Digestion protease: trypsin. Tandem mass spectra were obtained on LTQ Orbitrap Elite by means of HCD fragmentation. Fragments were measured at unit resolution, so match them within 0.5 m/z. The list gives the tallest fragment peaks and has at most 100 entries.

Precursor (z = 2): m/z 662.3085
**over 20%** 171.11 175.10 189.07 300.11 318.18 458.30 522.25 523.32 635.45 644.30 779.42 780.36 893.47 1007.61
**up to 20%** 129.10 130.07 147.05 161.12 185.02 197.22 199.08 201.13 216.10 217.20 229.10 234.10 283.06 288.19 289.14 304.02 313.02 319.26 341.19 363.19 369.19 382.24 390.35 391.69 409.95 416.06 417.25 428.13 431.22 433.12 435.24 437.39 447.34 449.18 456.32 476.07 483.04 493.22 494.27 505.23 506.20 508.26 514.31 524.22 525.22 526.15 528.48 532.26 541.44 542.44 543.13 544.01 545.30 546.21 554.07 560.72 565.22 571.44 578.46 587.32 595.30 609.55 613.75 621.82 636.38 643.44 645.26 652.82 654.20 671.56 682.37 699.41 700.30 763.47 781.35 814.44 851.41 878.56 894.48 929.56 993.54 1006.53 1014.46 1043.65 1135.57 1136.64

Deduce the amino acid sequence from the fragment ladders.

With a charge of 2+, the precursor at m/z 662.3085 amounts to 1322.602 Da as a neutral molecule.

From a start of water plus a proton (19.018), the y ions read from the C-terminal end:
y1 147.05: +128.03 = K/Q
y2 234.10: +87.05 = S
y3 363.19: +129.09 = E
y4 494.27: +131.08 = M
y5 595.30: +101.03 = T
y6 682.37: +87.07 = S
y7 779.42: +97.05 = P
y8 893.47: +114.05 = N
y9 1006.53: +113.06 = L/I
y10 1135.57: +129.04 = E
Mass difference, last y ion to MH+: 188.04 = possibly G + M, or S + T (order not shown)

b ladder, starting at 1.007 for a proton, read from the N-terminus:
b2 189.07: +188.06 = possibly G + M, or S + T (order not shown)
b3 318.18: +129.11 = E
b4 431.22: +113.04 = L/I
b5 545.30: +114.08 = N

Reading, N- to C-terminus: <188.06>ELNPSTMES(K/Q) (unresolved stretches are given as masses). Mass does not tell L from I, so L stands for either.

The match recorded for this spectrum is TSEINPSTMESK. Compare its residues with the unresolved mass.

TS accounts for the 188.06 gap (calc. 188.080).
Total: 1322.602 Da calculated, 1322.602 Da from the precursor.

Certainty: 99%
Peak annotations:
779.42 → y7
893.47 → y8
318.18 → b3
300.11 → b3-H2O
171.11 → b2-H2O
189.07 → b2
780.36 → y7 iso1
234.10 → y2
1006.53 → y9
894.48 → y8 iso1
363.19 → y3
129.10 → y1-H2O
161.12 → a2
595.30 → y5
431.22 → b4
545.30 → b5
447.34 → y8++
147.05 → y1
1135.57 → y10
494.27 → y4
682.37 → y6
390.35 → y7++